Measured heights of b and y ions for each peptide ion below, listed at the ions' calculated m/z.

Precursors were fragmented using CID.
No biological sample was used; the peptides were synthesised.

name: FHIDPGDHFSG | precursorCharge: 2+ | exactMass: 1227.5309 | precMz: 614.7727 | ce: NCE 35
m/z	I(rel)	ion
285.135	524	b2
310.127	21	y6 2+
310.140	21	y3
334.164	1	b6 2+
391.677	2	b7 2+
398.219	248	b3
416.167	2	y8 2+
447.199	56	y4
460.206	213	b8 2+
513.246	695	b4
533.741	299	b9 2+
541.239	164	y10 2+
562.226	9	y5
577.257	222	b10 2+
610.298	1	b5
619.247	5	y6
667.320	6	b6
716.300	999	y7
782.347	108	b7
831.327	240	y8
919.406	84	b8
944.411	410	y9
1066.474	5	b9
1081.470	1	y10
1153.506	1	b10
//

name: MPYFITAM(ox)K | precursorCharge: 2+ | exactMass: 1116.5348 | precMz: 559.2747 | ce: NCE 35
m/z	I(rel)	ion
229.101	55	b2
290.162	8	y5 2+
294.148	48	y2
365.185	97	y3
392.164	345	b3
445.228	224	y7 2+
466.233	382	y4
493.754	999	y8 2+
539.232	187	b4
579.317	525	y5
652.316	138	b5
726.385	505	y6
753.364	79	b6
824.401	31	b7
889.449	408	y7
971.437	192	b8
986.502	347	y8
//

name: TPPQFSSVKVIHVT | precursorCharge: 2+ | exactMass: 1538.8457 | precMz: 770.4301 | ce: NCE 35
m/z	I(rel)	ion
219.134	2	y2
296.160	6	b3
356.193	68	y3
398.258	3	y7 2+
424.219	21	b4
469.277	24	y4
485.290	3	y9 2+
536.295	9	b10 2+
568.345	37	y5
571.287	43	b5
592.837	9	b11 2+
622.854	36	y11 2+
658.320	29	b6
661.367	219	b12 2+
671.380	335	y12 2+
696.440	152	y6
710.901	999	b13 2+
719.906	307	y13 2+
745.352	20	b7
795.509	21	y7
844.420	62	b8
882.541	55	y8
969.573	76	y9
972.515	34	b9
1071.583	48	b10
1116.641	64	y10
1184.667	166	b11
1244.700	15	y11
1321.726	14	b12
1341.753	147	y12
//

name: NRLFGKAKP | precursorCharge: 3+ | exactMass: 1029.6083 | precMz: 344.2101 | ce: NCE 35
m/z	I(rel)	ion
116.071	44	y1
136.079	1	b2 2+
192.621	7	b3 2+
222.152	103	y4 2+
244.166	16	y2
250.663	36	y5 2+
266.156	999	b4 2+
271.151	27	b2
294.666	9	b5 2+
315.203	30	y3
324.197	29	y6 2+
380.739	5	y7 2+
384.235	59	b3
394.232	13	b7 2+
443.298	11	y4
458.280	285	b8 2+
458.790	285	y8 2+
500.319	35	y5
531.304	30	b4
588.325	10	b5
647.388	4	y6
716.420	19	b6
760.472	2	y7
787.457	6	b7
//

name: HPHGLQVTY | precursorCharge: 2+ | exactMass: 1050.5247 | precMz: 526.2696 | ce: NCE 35
m/z	I(rel)	ion
182.081	90	y1
215.103	1	b4 2+
235.119	252	b2
271.645	4	b5 2+
283.129	316	y2
335.675	92	b6 2+
372.178	12	b3
382.197	31	y3
385.209	268	b7 2+
409.214	8	y7 2+
429.199	8	b4
435.733	999	b8 2+
457.740	16	y8 2+
510.256	32	y4
542.283	31	b5
623.340	5	y5
670.342	111	b6
680.361	8	y6
769.410	383	b7
817.420	213	y7
870.458	74	b8
914.473	20	y8
//

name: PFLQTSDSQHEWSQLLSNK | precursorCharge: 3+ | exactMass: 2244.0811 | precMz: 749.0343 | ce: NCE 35
m/z	I(rel)	ion
245.128	98	b2
261.156	15	y2
348.188	57	y3
358.213	53	b3
395.227	1	y7 2+
461.272	32	y4
486.271	55	b4
488.267	6	y8 2+
571.267	45	b10 2+
574.356	23	y5
587.319	27	b5
621.317	79	y10 2+
635.789	131	b11 2+
674.351	10	b6
685.347	13	y11 2+
702.414	29	y6
728.828	236	b12 2+
728.863	236	y12 2+
772.344	31	b13 2+
786.376	33	y13 2+
789.378	144	b7
789.446	144	y7
829.892	183	y14 2+
836.374	49	b14 2+
876.410	7	b8
880.416	354	y15 2+
892.916	68	b15 2+
944.445	217	y16 2+
949.458	44	b16 2+
975.526	124	y8
992.974	49	b17 2+
1000.987	999	y17 2+
1004.468	21	b9
1049.995	32	b18 2+
1074.521	181	y18 2+
1104.568	77	y9
1141.527	12	b10
1241.627	25	y10
1270.570	5	b11
1369.686	1	y11
1456.649	16	b12
1456.718	16	y12
1543.681	2	b13
1571.745	1	y13
1658.777	1	y14
1671.740	1	b14
1759.825	1	y15
1784.824	2	b15
1887.883	1	y16
//